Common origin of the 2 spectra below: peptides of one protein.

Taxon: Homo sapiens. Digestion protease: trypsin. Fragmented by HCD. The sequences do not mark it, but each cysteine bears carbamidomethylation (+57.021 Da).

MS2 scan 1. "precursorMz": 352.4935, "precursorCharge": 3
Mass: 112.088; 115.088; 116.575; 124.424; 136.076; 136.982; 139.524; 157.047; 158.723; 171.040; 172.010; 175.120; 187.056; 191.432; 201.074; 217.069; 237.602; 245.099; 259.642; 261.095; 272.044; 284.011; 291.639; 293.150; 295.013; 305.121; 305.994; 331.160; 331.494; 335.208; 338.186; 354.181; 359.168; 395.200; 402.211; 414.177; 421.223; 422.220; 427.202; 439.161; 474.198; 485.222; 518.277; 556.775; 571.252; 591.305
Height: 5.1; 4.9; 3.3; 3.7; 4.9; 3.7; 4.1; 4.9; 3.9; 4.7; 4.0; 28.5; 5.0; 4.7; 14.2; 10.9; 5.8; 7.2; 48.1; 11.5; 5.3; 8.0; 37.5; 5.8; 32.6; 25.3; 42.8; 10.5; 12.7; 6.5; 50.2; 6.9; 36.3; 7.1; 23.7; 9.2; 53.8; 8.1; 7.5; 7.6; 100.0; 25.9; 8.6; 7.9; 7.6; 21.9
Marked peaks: 175.120 (y1) | 338.186 (y2) | 485.222 (y3) | 291.639 (y4++) | 427.202 (y6++) | 359.168 (b3) | 474.198 (b4) | 237.602 (b4++) | 571.252 (b5) | 421.223 (y3-CH4SO) | 518.277 (y4-CH4SO) | 259.642 (y4-CH4SO++) | 331.160 (p-CH4SO+++) | 245.099 (PM[Oxidation] internal) | 112.088 (immonium R-NH3) | 136.076 (immonium Y) | 331.494 (p-CH4SO+++ iso1)
Likeliest peptide: DSRDPM[Oxidation]YR, probability 99%

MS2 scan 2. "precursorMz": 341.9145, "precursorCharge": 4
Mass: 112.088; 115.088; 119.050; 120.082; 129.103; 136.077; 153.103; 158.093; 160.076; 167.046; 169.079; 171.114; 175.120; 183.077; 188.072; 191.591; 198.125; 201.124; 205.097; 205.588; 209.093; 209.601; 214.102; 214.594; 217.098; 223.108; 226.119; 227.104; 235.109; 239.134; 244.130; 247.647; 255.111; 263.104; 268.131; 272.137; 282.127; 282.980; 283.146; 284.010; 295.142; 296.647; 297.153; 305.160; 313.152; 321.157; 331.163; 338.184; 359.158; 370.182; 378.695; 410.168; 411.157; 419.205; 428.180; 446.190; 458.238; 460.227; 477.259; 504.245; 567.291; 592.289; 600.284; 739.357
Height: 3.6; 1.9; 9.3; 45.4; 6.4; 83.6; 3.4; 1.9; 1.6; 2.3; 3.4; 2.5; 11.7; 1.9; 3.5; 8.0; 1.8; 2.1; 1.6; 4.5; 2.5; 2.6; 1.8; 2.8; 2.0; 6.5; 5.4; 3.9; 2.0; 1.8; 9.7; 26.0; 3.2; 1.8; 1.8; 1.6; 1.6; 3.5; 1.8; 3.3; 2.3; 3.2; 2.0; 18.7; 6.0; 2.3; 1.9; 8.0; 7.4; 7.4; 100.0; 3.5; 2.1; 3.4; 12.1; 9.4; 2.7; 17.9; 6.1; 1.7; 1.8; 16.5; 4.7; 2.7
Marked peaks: 175.120 (y1) | 338.184 (y2) | 247.647 (y3++) | 305.160 (y4++) | 378.695 (y5++) | 460.227 (y6++) | 244.130 (b2) | 359.158 (b3) | 446.190 (b4) | 158.093 (y1-NH3) | 321.157 (y2-NH3) | 477.259 (y3-NH3) | 239.134 (y3-NH3++) | 592.289 (y4-NH3) | 296.647 (y4-NH3++) | 739.357 (y5-NH3) | 370.182 (y5-NH3++) | 226.119 (b2-H2O) | 227.104 (b2-NH3) | 428.180 (b4-H2O) | 214.594 (b4-H2O++) | 331.163 (a3) | 235.109 (FD-CO internal) | 263.104 (FD internal) | 272.137 (DR internal) | 419.205 (FDR internal) | 112.088 (immonium R-NH3) | 120.082 (immonium F) | 136.077 (immonium Y)
Likeliest peptide: KDDSYFDRYR, probability 99%

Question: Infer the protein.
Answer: Nuclear receptor coactivator 5 (NCOA5, Q9HCD5).

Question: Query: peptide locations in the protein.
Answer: DSRDPMYR (115-122), KDDSYFDRYR (140-149).

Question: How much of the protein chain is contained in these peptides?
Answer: Of the 579 residues in the protein, the peptides cover 18, or 3%.